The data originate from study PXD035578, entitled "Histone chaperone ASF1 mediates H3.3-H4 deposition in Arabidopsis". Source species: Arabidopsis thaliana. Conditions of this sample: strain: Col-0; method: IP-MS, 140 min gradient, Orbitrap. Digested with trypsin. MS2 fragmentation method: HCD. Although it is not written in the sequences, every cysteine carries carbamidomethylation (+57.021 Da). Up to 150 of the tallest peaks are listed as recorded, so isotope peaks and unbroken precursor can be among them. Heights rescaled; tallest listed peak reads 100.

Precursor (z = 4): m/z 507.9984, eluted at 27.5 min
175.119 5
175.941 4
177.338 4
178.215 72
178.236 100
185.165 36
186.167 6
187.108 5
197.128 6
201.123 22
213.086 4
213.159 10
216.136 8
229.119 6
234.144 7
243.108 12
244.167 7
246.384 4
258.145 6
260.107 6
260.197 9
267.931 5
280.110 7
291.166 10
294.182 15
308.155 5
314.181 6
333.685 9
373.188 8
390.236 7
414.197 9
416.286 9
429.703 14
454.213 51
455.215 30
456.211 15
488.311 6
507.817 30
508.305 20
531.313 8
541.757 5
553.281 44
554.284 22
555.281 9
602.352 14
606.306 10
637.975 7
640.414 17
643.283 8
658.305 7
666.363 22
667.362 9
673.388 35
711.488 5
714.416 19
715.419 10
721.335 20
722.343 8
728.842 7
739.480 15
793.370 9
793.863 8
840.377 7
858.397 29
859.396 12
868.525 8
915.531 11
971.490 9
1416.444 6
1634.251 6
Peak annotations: 234.144 (y2), 291.166 (y3), 390.236 (y4), 606.306 (y6), 721.335 (y7), 858.397 (y8), 429.703 (y8²⁺), 971.490 (y9), 728.842 (y13²⁺), 793.370 (y14²⁺), 229.119 (b2), 216.136 (y2-H2O), 187.108 (y4-NH3²⁺), 840.377 (y8-H2O), 541.757 (y10-NH3²⁺), 201.123 (a2), 722.343 (y7 13C), 859.396 (y8 13C)
Putative IDs:
1. VESKEEVEQLHDSEVGSK | very strong
Mods: none; Chemical formula: C84H137N23O35; Error: -0.1 ppm; Matched intensity: 20%; Backbone bonds with an ion: 10 of 17; Observed mass: 2027.964 Da